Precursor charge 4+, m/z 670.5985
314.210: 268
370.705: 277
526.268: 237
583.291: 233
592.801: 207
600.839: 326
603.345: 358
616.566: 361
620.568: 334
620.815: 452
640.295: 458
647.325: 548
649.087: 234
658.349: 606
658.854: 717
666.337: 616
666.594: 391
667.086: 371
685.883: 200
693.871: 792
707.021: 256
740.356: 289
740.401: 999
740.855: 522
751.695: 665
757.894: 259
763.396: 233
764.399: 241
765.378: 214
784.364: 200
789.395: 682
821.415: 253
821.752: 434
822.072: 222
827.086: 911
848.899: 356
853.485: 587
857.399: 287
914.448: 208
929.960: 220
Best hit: SILLHKEDN[Deamidated]NQADYAIIHNTLQK (leaning) / SILLHKEDNN[Deamidated]QADYAIIHNTLQK (doubtful)
Protein: DNA-directed RNA polymerase subunit beta (rpoB, A0A444W1D3)
Location: 291-313
Precursor neutral mass: 2678.365 Da
Annotated peaks (best match):
314.210: b3
370.705: y6²⁺
526.268: b9²⁺
583.291: b10²⁺
600.839: y10²⁺
603.345: y5
620.568: y21⁴⁺
620.815: y21⁴⁺ iso1
647.325: b11²⁺
658.349: y11²⁺
658.854: y11²⁺ iso1
666.337: precursor-NH3⁴⁺
666.594: precursor-NH3⁴⁺ iso1
693.871: y12²⁺
740.356: b13²⁺
740.401: y6
751.695: y19³⁺
757.894: y13²⁺
789.395: y20³⁺
827.086: y21³⁺
848.899: b15-NH3²⁺
853.485: y7
857.399: b15²⁺
929.960: y16²⁺

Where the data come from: Source species: Flavobacterium sp. F52. Recorded for this sample: material: whole cells; medium: minimal A medium with glucose. Digestion: trypsin. The experiment used Orbitrap Fusion as its mass spectrometer.